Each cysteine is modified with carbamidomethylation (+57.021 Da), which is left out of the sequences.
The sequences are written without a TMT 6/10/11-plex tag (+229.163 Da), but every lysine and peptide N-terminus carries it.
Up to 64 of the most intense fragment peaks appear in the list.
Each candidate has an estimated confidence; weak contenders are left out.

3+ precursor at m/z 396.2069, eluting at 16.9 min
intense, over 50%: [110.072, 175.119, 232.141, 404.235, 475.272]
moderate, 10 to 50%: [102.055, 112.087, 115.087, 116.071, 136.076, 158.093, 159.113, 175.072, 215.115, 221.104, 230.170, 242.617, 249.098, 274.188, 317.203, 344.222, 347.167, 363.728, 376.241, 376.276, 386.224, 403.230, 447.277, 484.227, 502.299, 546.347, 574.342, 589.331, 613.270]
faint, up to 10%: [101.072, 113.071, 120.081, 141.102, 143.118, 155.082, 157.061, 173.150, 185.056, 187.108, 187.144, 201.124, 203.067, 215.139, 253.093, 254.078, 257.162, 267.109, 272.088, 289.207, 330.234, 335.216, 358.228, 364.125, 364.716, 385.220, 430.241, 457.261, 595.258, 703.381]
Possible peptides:
- SSAVEHDGR - 0.99
PTMs: only the fixed ones
Calculated mass: 1185.5941 Da
Mass error: +4.0 ppm
Share of listed intensity explained: 67%
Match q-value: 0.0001
Protein: Multiple PDZ domain protein (Mpdz, Q8VBX6)
Location: 414-422
Organism: Mus musculus
Measured neutral mass: 1185.599 Da
Labelled peaks: 102.055 is Imm-E; 110.072 is Imm-H; 112.087 is Imm-R-NH3; 158.093 is y1-NH3; 175.119 is y1; 215.115 is y2-NH3; 230.170 is cleaved tag; 232.141 is y2; 242.617 is y4^2; 249.098 is int EH-H2O; 253.093 is int HD; 267.109 is int EH; 289.207 is a1; 317.203 is b1; 347.167 is y3; 376.241 is a2; 386.224 is b2-H2O; 404.235 is b2; 447.277 is a3; 457.261 is b3-H2O; 475.272 is b3; 484.227 is y4; 546.347 is a4; 574.342 is b4; 595.258 is y5-H2O; 613.270 is y5; 703.381 is b5

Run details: This sample is of Mus musculus origin. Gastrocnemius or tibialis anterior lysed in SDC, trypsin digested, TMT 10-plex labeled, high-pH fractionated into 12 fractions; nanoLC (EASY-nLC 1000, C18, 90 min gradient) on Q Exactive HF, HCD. Digestion enzyme: trypsin. Recorded on Q Exactive HF.